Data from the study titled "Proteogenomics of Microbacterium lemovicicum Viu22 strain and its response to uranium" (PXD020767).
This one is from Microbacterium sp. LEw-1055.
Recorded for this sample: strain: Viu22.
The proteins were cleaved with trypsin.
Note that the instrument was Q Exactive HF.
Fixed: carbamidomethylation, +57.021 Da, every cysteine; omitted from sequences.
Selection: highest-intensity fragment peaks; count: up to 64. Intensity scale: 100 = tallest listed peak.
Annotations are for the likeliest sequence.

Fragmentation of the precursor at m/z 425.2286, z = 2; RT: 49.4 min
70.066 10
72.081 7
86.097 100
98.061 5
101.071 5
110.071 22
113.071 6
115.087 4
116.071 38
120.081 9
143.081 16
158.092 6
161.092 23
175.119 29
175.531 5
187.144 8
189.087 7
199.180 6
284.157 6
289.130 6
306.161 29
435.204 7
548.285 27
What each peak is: y1 +R 175.119 | y2 +M 306.161 | y3 +E 435.204 | y4 +L 548.285 | b2 +ST 189.087 | y1-NH3 158.092 | y2-NH3 289.130 | b3-H2O 284.157 | a2 161.092 | imm(L/I) 86.097
Ranking:
  STILEMR (0.99)
Mods: none; Molecular formula: C35H64N10O12S; Backbone bonds with an ion: 5 of 6; Observed mass: 848.443 Da